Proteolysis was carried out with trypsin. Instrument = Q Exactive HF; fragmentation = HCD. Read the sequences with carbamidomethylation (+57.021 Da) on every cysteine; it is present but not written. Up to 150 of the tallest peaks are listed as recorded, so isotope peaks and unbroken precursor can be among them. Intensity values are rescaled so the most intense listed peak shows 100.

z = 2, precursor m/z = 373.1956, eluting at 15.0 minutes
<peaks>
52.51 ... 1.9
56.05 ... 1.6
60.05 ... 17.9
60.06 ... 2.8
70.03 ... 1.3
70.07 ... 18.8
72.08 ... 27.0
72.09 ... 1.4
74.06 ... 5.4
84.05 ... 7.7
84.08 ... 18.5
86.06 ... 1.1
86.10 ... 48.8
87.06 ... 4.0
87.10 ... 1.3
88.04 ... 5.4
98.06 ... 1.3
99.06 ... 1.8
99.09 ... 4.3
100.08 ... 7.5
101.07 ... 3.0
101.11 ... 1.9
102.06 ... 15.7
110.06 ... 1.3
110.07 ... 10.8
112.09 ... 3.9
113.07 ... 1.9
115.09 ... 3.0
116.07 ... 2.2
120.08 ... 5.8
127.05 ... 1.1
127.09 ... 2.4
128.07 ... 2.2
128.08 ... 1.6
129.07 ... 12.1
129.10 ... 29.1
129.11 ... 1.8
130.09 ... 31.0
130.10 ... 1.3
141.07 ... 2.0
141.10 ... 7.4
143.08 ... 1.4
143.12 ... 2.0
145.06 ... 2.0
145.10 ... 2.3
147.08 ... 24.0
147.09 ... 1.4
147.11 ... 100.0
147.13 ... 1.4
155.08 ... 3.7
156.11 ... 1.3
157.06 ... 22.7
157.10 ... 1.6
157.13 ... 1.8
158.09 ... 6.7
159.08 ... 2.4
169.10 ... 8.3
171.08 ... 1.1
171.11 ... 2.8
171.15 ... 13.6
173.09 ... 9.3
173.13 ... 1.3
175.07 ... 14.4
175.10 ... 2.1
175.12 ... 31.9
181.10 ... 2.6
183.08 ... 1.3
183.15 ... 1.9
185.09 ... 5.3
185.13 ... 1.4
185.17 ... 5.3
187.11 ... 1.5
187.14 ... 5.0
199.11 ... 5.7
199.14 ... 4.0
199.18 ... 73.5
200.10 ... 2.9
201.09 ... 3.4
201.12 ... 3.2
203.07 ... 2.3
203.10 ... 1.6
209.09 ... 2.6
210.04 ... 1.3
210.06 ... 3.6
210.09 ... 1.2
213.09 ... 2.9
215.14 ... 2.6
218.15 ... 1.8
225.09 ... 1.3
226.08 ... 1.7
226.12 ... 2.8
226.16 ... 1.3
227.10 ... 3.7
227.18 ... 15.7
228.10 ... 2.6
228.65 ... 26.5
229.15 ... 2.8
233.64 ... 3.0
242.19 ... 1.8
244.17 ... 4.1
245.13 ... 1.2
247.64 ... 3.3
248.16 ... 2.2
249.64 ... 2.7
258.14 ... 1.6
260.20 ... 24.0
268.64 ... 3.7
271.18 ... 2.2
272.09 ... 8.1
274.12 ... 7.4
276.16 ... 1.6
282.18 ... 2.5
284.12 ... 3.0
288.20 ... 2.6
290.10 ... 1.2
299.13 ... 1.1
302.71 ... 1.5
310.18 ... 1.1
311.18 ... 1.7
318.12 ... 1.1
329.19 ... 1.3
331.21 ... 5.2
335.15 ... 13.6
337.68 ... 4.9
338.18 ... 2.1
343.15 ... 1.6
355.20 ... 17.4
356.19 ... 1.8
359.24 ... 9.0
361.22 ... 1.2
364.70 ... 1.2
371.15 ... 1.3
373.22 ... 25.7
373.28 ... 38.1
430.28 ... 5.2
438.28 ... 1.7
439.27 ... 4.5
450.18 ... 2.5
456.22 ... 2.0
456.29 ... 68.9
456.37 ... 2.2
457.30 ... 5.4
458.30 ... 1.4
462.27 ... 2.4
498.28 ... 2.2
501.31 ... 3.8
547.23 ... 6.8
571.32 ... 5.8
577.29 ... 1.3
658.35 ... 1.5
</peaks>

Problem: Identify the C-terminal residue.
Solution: Arginine [R].

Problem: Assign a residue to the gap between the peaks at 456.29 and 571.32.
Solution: The separation is 115.03, consistent with aspartate (D) at residue mass 115.03.

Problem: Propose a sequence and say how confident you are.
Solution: SSDPAIR - 0.99

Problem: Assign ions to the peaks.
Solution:
456.29: y(4)
86.10: imm. L/I
175.12: y(1)
228.65: y(4)++
147.08: a(2)
157.06: b(2)-H2O
70.07: imm. P
60.05: a(1)
175.07: b(2)
359.24: y(3)
272.09: b(3)-H2O
158.09: y(1)-NH3
571.32: y(5)
88.04: imm. D
457.30: y(4) iso1
439.27: y(4)-NH3
112.09: imm. R-NH3
284.12: internal DPA
229.15: y(4)++ iso1
288.20: y(2)
282.18: internal PAI
271.18: y(2)-NH3
129.11: imm. R
438.28: y(4)-H2O
658.35: y(6)
458.30: y(4) iso2
371.15: internal SDPA
87.10: imm. L/I iso1
290.10: b(3)

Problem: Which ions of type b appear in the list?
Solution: b2 and b3.

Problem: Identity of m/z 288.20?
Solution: At m/z 288.20: y(2), corresponding to the last 2 residues (IR), charge 1+.

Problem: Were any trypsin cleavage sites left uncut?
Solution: No missed sites.

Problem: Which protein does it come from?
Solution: Cullin-associated NEDD8-dissociated protein 1 (cand-1, G5ED41, Caenorhabditis elegans), residues 1016 to 1022.